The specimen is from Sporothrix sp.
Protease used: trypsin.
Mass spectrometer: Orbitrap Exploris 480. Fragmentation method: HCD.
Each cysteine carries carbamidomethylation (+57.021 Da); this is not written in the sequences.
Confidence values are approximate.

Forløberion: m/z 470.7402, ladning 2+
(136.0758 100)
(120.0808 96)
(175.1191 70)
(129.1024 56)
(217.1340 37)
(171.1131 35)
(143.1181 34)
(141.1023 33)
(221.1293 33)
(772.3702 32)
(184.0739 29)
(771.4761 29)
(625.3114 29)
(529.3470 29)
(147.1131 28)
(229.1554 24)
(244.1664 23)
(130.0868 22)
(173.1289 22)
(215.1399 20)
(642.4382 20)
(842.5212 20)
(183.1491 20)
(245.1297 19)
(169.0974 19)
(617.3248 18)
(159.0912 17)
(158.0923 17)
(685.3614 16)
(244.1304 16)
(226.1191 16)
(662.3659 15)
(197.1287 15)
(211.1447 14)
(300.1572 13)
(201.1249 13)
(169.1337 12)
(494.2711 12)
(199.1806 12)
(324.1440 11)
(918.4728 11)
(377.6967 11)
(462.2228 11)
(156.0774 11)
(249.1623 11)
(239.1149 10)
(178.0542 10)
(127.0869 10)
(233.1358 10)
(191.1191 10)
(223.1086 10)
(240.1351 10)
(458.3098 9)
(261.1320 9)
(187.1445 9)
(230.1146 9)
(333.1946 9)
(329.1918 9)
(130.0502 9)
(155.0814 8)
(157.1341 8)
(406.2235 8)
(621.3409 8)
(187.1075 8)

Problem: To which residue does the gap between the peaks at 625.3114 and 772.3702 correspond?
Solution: Observed 147.0588, residue mass 147.0684, matched to phenylalanine (F).

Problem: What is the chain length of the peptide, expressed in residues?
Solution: 8 residues long.

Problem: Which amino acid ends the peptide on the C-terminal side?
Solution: That is arginine (R).

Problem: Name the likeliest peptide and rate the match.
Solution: APFMATFR (95%)

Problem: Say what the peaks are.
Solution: immonium F at 120.0808; a2 at 141.1023; y1-NH3 at 158.0923; b2 at 169.0974; y1 at 175.1191; prec-NH3++ at 462.2228; y4 at 494.2711; y5 at 625.3114; y6 at 772.3702

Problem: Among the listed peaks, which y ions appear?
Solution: y1, y4, y5 and y6.

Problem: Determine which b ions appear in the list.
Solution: b2.

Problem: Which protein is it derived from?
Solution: 1-phosphatidylinositol 4-kinase (STT4, A0ABP0DBU2, Sporothrix epigloea), residues 1692 to 1699.

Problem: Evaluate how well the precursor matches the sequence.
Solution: The calculated value is m/z 470.7391, and the resulting error is +2.3 ppm.